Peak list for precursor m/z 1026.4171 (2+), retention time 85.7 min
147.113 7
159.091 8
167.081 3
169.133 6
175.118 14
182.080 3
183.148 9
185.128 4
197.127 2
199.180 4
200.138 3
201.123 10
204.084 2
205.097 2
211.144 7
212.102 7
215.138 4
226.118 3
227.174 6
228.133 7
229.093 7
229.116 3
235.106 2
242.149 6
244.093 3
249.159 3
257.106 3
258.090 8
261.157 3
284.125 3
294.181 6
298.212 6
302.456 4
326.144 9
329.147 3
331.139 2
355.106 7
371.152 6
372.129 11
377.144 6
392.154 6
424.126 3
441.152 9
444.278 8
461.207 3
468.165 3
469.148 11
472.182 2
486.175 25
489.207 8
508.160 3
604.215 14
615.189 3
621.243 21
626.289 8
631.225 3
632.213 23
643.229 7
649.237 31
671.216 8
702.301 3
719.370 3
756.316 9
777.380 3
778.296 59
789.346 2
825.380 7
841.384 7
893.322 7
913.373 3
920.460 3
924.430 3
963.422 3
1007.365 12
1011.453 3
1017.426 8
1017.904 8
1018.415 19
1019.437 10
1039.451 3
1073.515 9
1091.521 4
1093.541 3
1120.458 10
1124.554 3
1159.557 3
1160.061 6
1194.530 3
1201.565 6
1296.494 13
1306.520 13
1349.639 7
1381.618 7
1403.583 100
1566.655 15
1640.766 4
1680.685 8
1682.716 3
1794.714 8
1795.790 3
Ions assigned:
182.08	y1
329.15	y2
756.32	y7
893.32	y8
1007.37	y9
1120.46	y10
1306.52	y11
1403.58	y12
1566.66	y13
1680.69	y14
1794.71	y15
258.09	b2
372.13	b3
486.18	b4
649.24	b5
1296.49	b10
355.11	b3-NH3
468.17	b4-H2O
469.15	b4-NH3
631.23	b5-H2O
632.21	b5-NH3
621.24	a5
1017.90	parent-NH3 2+
200.14	internal IN-CO
205.10	internal GF
212.10	internal PN
228.13	internal IN
229.09	internal NN
326.14	internal PNN
371.15	internal PTGD
377.14	internal GDGF
392.15	internal NNY
489.21	internal PNNY
159.09	W immonium
Best match: C[Carbamidomethyl]PNNYPWINDPTGDGFY with a sodium ion in place of a proton (+21.982 Da); the site is not settled (0.90)
Protein: Chitin-binding type-2 domain-containing protein (100120933, A0A7M7QHH9) | Species: Nasonia vitripennis

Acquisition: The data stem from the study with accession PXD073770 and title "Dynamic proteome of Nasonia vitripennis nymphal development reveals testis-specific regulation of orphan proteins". In terms of species, the sample is from Nasonia vitripennis. The digestion used trypsin. The peptides were measured on Q Exactive HF.